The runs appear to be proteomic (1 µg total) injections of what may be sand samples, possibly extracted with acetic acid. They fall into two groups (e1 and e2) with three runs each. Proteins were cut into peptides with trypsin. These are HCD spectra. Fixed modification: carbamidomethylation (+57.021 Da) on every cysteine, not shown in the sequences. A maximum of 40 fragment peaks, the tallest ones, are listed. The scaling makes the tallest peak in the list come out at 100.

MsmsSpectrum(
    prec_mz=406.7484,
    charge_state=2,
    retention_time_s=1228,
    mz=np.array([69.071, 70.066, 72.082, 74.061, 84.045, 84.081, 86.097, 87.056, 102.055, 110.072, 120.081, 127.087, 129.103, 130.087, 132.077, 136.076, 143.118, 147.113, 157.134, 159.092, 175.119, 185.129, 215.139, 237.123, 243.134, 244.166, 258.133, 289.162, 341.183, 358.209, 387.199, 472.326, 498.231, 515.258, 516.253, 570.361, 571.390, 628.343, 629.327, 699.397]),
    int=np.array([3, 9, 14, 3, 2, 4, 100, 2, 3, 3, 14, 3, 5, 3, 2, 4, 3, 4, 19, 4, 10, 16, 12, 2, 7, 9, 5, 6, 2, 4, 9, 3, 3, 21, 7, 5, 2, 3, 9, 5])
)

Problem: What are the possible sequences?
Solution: IEIVNPK, 0.98

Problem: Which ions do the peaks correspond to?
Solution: y1 147.113, y2 244.166, y3 358.209, y5 570.361, y6 699.397, b2 243.134, y1-H2O 129.103, y1-NH3 130.087, y3-NH3 341.183, a2 215.139, immonium P 70.066, immonium V 72.082, immonium E-H2O 84.045, immonium K-NH3 84.081, immonium L/I 86.097, immonium N 87.056, immonium E 102.055

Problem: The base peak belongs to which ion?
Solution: m/z 86.097 corresponds to immonium L/I, i.e. the immonium ion of leucine or isoleucine.

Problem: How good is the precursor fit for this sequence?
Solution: By calculation the m/z is 406.7475, which means an error of +2.3 ppm.

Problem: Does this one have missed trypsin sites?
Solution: There are none.